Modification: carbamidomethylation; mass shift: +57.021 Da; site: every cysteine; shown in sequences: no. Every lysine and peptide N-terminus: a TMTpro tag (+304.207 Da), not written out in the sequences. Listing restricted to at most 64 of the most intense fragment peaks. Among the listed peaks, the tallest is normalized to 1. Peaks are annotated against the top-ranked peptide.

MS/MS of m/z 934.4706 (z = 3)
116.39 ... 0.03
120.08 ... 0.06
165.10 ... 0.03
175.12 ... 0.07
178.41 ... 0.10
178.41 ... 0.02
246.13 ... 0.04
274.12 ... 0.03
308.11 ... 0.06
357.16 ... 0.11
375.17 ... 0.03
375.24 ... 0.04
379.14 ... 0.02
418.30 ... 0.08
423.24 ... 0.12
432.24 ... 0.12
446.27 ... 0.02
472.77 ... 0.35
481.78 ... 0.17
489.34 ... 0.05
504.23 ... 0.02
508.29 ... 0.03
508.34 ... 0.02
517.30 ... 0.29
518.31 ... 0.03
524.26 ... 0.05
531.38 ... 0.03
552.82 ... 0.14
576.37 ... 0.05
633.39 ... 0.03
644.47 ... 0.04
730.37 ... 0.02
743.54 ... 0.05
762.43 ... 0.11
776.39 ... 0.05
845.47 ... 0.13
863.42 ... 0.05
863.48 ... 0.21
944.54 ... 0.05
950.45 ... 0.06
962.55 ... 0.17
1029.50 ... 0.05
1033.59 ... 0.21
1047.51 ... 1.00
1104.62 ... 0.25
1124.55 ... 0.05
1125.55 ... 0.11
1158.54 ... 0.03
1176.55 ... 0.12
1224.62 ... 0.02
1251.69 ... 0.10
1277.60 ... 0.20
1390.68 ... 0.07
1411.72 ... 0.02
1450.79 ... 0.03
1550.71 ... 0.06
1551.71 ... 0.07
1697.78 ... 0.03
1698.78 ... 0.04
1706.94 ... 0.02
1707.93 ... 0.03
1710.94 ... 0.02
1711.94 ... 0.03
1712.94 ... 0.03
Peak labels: 175.12 [y1 +R], 375.24 [y3 +SI], 446.27 [y4 +A], 776.39 [y8], 863.42 [y9 +S], 950.45 [y10 +S], 1047.51 [y11 +P], 524.26 [y11^2], 1176.55 [y12 +E], 1277.60 [y13 +T], 1390.68 [y14 +L], 1550.71 [y15 +C], 1697.78 [y16 +F], 418.30 [b1 +L], 489.34 [b2 +A], 576.37 [b3 +S], 633.39 [b4 +G], 762.43 [b5 +E], 863.48 [b6 +T], 962.55 [b7 +V], 1033.59 [b8 +A], 1104.62 [b9 +A], 1251.69 [b10 +F], 1411.72 [b11 +C], 1029.50 [y11-H2O], 1158.54 [y12-H2O], 845.47 [b6-H2O], 944.54 [b7-H2O], 246.13 [int. CL-CO], 274.12 [int. CL], 308.11 [int. FC], 357.16 [int. CLT-H2O], 375.17 [int. CLT], 379.14 [int. AFC], 120.08 [immonium F], 1551.71 [y15 13C], 1698.78 [y16 13C]
Leading candidate: LASGETVAAFCLTEPSSGSDAASIR
Probability correct: 99%
Error: +0.9 ppm | Intensity explained: 66% | Bonds covered: 20 of 24 | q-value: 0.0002 | Precursor neutral mass: 2800.390 Da | Order not shown by the fragments: G18-A21, S23-I24

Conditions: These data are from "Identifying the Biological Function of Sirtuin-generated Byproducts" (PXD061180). The analysed material came from Homo sapiens. Experimental condition: strain: HCT116; material: cell lysate; extract: soluble fraction after 48-58 °C heat gradient; multiplexed treatments: water control, O-acetyl-ADP-ribose, ADP-ribose, nicotinamide, NAD, AMP (1 mM each). Peptides were produced with trypsin as the protease. MS2 spectra: HCD, acquired on Orbitrap Fusion Lumos.